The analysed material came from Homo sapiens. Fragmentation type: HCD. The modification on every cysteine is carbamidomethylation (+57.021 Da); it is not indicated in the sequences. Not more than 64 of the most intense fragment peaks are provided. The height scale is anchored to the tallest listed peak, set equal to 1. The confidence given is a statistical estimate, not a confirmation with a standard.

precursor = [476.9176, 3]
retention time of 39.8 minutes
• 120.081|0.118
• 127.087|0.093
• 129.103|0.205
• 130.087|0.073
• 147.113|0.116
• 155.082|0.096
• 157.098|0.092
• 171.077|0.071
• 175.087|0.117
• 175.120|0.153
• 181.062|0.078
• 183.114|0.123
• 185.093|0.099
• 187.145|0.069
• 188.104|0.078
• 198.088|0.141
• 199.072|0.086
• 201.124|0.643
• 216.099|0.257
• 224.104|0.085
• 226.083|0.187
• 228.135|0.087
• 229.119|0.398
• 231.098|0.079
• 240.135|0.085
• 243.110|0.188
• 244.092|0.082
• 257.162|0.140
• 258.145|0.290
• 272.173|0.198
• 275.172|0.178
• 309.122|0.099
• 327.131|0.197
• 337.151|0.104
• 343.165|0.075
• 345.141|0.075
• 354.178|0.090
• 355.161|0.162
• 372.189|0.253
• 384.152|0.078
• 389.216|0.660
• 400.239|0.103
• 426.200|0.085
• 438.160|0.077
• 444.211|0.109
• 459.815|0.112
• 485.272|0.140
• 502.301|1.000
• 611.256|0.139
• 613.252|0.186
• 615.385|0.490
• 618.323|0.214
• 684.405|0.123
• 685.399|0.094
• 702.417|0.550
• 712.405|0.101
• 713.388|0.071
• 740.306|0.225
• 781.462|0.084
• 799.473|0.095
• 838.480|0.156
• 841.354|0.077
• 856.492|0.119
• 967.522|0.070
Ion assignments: 147.113 [y_1] | 275.172 [y_2] | 389.216 [y_3] | 502.301 [y_4] | 615.385 [y_5] | 702.417 [y_6] | 799.473 [y_7] | 400.239 [y_7^2] | 856.492 [y_8] | 229.119 [b_2] | 343.165 [b_3] | 444.211 [b_4] | 129.103 [y_1-H2O] | 130.087 [y_1-NH3] | 257.162 [y_2-H2O] | 258.145 [y_2-NH3] | 372.189 [y_3-NH3] | 485.272 [y_4-NH3] | 684.405 [y_6-H2O] | 781.462 [y_7-H2O] | 838.480 [y_8-H2O] | 967.522 [y_9-H2O] | 426.200 [b_4-H2O] | 613.252 [b_6-NH3] | 201.124 [a_2] | 127.087 [internal GP-CO] | 155.082 [internal GP] | 157.098 [internal PS-CO] | 185.093 [internal PS] | 188.104 [internal NT-CO] | 198.088 [internal NT-H2O] | 216.099 [internal NT] | 226.083 [internal EN-H2O] | 228.135 [internal LN] | 231.098 [internal TE] | 243.110 [internal NQ] | 244.092 [internal EN] | 327.131 [internal ENT-H2O] | 345.141 [internal ENT]
Candidate sequences:
1. VENTEGPSLLNQK (confidence 99%)
Modified residues: none; Formula: C60H101N17O23; Calculated monoisotopic mass: 1427.7256 Da; Share of listed intensity explained: 74%; Bond coverage: 11 of 12; From protein: Solute carrier family 2, facilitated glucose transporter member 12 (SLC2A12, Q8TD20); Position in protein: 4-16; Taxon: Homo sapiens; Measured neutral mass: 1427.731 Da; Order taken from the database: V1-E2